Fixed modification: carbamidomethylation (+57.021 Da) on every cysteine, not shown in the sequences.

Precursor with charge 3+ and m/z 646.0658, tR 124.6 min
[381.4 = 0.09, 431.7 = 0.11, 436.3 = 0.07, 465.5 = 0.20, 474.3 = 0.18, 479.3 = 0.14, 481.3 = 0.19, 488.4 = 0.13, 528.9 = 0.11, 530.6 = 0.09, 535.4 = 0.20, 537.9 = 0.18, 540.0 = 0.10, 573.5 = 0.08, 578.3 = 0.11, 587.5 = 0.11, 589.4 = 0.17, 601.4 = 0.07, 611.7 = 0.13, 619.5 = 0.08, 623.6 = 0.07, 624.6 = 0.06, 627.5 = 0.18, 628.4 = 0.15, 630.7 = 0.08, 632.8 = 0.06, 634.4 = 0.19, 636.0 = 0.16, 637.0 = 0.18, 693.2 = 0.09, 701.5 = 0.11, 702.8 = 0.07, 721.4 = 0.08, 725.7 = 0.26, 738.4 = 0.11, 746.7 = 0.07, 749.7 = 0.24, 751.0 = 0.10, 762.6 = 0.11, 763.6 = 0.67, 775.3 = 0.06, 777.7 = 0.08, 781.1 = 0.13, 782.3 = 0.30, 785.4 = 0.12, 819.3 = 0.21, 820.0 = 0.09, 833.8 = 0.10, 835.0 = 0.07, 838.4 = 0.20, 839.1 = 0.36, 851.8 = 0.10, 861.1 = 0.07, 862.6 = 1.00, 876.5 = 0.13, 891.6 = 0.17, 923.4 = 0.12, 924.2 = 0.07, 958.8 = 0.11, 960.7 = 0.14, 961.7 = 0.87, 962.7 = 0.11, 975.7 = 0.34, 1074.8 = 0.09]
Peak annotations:
y3 +LLK(+8)	381.4
y7	763.6
y8 +V	862.6
y9 +V	961.7
y14 2+	701.5
b4	436.3
b5 +V	535.4
b9	876.5
b10 +V	975.7
b10 2+	488.4
b11 2+ +V	537.9
b12 2+ +V	587.5
b18 2+	891.6
b13-H2O 2+ or y13-H2O 2+	636.0
y9 13C	962.7
Rank 1: DK(+8)LAVIGNGVVVDPVALLK(+8) (prob. 0.99)
Modified residues: a heavy SILAC label on K2 and a heavy SILAC label on K19
Chemical formula: C76[13C]12H154N18[15N]4O25
Bond coverage: 8 of 18
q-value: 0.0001
Observed mass: 1935.176 Da
Order taken from the database: D1-A4, I6-G9, D13-A16

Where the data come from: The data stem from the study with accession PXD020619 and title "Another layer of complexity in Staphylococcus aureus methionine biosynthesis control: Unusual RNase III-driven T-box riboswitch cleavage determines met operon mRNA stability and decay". The sample was obtained from Staphylococcus aureus subsp. aureus str. Newman. Digestion of the proteins employed trypsin. Fragmentation by CID. Fragment m/z values are accurate only to about 0.5.